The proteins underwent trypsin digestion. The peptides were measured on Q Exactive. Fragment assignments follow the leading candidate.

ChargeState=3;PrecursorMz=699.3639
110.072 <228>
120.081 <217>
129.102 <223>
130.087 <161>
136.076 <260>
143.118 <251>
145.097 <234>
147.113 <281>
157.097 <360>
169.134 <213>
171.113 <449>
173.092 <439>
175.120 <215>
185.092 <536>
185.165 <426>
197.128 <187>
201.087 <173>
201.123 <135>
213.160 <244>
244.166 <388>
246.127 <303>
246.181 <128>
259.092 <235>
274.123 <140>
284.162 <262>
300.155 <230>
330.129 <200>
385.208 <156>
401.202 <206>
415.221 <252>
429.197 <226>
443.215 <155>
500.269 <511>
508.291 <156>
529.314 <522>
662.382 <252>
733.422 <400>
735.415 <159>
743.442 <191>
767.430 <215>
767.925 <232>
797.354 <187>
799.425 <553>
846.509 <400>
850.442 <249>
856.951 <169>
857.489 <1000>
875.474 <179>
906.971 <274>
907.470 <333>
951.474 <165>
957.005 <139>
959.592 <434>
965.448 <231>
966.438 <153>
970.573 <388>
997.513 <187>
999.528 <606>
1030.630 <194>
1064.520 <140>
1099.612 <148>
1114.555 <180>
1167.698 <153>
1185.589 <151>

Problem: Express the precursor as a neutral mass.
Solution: The calculation (m/z − 1.00728) × 3 returns 2095.070 Da.

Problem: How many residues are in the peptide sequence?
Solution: A total of 20 residues.

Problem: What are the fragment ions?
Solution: 175.12 = y_1, 662.38 = y_6, 733.42 = y_7, 846.51 = y_8, 959.59 = y_9, 1030.63 = y_10, 1167.70 = y_11, 799.43 = y_15^2, 906.97 = y_17^2, 185.09 = b_2, 284.16 = b_3, 385.21 = b_4, 767.43 = y_15-64^2, 157.10 = a_2, 110.07 = imm. H, 767.93 = y_15-64^2 13C, 907.47 = y_17^2 13C

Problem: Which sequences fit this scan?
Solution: {"SPVTNPDAM[Oxidation]HALLATALTTR": "near certain, 99%"}

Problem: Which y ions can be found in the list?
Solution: y1, y6, y7, y8, y9, y10, y11, y15 and y17.

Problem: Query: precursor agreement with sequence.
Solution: Calc. m/z 699.3650, error -1.6 ppm.

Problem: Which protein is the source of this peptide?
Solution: CYTH domain protein (C7S16_3599, A0AAW9CYT1, Burkholderia thailandensis), residues 78 to 97.